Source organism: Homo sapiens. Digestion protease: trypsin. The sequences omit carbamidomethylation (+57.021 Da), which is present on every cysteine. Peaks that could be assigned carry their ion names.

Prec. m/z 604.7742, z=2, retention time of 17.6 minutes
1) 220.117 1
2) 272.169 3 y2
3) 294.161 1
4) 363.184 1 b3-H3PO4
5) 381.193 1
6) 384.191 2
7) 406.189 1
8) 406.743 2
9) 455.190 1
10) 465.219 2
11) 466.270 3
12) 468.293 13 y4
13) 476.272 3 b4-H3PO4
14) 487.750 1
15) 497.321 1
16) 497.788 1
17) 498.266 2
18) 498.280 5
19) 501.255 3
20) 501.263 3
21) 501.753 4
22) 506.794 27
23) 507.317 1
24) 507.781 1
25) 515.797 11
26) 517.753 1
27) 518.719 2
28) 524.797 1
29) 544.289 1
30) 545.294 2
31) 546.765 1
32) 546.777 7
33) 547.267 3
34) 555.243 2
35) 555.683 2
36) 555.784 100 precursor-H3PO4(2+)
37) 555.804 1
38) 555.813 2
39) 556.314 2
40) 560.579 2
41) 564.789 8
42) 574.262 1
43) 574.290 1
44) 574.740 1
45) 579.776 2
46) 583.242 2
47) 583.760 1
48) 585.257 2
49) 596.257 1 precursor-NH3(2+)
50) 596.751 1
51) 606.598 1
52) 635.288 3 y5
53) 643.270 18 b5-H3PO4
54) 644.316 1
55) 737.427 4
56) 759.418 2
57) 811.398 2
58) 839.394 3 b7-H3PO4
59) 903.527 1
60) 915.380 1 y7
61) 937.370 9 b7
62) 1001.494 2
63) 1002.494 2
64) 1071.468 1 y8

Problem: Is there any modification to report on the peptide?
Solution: Yes, it has phosphorylation on S3 and phosphorylation on S5.

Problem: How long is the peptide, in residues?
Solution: Number of residues: 9.

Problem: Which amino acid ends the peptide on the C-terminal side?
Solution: R, arginine.

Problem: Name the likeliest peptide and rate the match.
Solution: HRS(+79.97)LS(+79.97)PVPR [99%]

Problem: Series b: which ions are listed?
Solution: b7.

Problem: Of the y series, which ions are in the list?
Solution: y2, y4, y5, y7 and y8.

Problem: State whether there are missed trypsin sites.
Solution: 1, namely after R2.

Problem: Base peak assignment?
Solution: You are looking at precursor-H3PO4(2+) at m/z 555.784, which corresponds to the whole peptide after loss of phosphoric acid.